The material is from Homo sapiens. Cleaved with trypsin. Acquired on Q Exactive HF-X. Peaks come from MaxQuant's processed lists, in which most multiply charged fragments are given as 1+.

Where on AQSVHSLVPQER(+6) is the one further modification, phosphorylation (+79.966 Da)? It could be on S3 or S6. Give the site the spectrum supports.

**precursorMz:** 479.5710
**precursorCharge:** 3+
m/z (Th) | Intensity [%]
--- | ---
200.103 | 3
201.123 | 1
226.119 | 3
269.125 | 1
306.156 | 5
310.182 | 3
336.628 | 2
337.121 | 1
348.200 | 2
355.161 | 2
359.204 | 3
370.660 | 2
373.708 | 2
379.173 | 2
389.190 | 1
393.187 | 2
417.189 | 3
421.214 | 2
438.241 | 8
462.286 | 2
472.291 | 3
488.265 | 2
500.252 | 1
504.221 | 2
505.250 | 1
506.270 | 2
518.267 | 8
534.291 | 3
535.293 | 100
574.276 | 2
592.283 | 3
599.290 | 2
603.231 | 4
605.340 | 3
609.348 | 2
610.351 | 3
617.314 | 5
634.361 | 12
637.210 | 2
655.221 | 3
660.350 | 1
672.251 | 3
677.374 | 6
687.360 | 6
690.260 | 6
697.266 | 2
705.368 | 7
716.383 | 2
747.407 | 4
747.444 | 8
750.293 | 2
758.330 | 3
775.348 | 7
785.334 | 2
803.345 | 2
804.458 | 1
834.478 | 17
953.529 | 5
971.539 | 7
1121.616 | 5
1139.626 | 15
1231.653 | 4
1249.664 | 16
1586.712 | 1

Placement on S3 fits b5 at 603.231, y7 at 834.478 and y8 at 971.539; placement on S6 does not. The site is S3: AQS(ph)VHSLVPQER(+6).

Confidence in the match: very strong, 99%
Fragment annotation: b2 at 200.103, internal-SL at 201.123, internal-PQ at 226.119, b3-98 at 269.125, y2 at 310.182, b6-18^2 at 336.628, b6-17^2 at 337.121, internal-PQE at 355.161, y3-17 at 421.214, y3 at 438.241, b5-98 at 505.250, y4-17 at 518.267, y4 at 535.293, b6-98 at 592.283, b5 at 603.231, y5 at 634.361, b6-18 at 672.251, b6 at 690.260, b7-98 at 705.368, y6 at 747.444, a7 at 775.348, b7-18 at 785.334, b7 at 803.345, y7 at 834.478, y8-18 at 953.529, y8 at 971.539, y10-98 at 1139.626